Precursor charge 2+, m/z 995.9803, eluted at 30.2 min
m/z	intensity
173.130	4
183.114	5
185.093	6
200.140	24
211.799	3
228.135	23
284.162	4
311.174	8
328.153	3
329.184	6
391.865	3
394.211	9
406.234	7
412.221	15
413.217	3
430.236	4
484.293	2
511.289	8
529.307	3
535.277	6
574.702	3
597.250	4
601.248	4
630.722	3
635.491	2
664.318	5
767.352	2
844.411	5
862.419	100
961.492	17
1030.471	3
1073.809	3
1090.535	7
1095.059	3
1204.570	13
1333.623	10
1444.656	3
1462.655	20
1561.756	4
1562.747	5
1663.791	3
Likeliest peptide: NLTTVEENEVPTEEGTTK
Chance of being right: 99%
Chemical formula: C82H135N21O36 | Precursor mass error: +4.1 ppm | Matched intensity: 82% | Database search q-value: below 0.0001 | From protein: Iron-sulfur cluster assembly factor IBA57, mitochondrial (IBA57, P47158) | Residues: 83-100 | Organism: Saccharomyces cerevisiae | Precursor neutral mass: 1989.946 Da
Fragment matches: 406.234 [y4], 535.277 [y5], 664.318 [y6], 862.419 [y8], 961.492 [y9], 1090.535 [y10], 1204.570 [y11], 1333.623 [y12], 1462.655 [y13], 1561.756 [y14], 228.135 [b2], 329.184 [b3], 430.236 [b4], 529.307 [b5], 1030.471 [b9], 844.411 [y8-H2O], 1444.656 [y13-H2O], 311.174 [b3-H2O], 412.221 [b4-H2O], 511.289 [b5-H2O], 200.140 [a2], 328.153 [int. PTE], 1562.747 [y14 iso1]

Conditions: The sample analysed here came from Saccharomyces cerevisiae. The sample: material: mitochondria; genotype: fmp40 deletion; method: Orbitrap Exploris 480, DDA positive mode. Digestion of the proteins employed trypsin. The data were collected using HCD fragmentation.